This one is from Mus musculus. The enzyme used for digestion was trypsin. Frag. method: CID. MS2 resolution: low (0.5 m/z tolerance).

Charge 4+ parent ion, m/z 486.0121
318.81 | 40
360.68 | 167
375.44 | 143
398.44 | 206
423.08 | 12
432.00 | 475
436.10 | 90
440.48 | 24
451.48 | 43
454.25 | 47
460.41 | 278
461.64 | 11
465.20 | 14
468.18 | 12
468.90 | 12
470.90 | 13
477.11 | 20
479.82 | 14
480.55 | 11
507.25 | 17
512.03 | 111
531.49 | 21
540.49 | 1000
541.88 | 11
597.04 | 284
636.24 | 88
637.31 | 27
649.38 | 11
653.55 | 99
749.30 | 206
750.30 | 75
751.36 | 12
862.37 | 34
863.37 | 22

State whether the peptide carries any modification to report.
Yep: a TMT 6/10/11-plex tag on the N-terminus, carbamidomethylation on C6 and a TMT 6/10/11-plex tag on K12.

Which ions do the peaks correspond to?
| m/z | ion |
|---|---|
| 460.41 | y6++ |
| 360.68 | y7+++ |
| 597.04 | y8++ |
| 398.44 | y8+++ |
| 653.55 | y9++ |
| 436.10 | y9+++ |
| 636.24 | b3 |
| 749.30 | b4 |
| 512.03 | b6++ |
| 432.00 | y5++ or b5++ |
| 540.49 | y7++ or b7++ |
| 637.31 | b3 M+1 |
| 750.30 | b4 M+1 |

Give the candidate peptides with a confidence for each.
[TMT6plex]-NYELLC[Carbamidomethyl]GDNTRK[TMT6plex] [confident]

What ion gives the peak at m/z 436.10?
m/z 436.10 represents y9+++, namely the last 9 residues (LLCGDNTRK), charge 3+.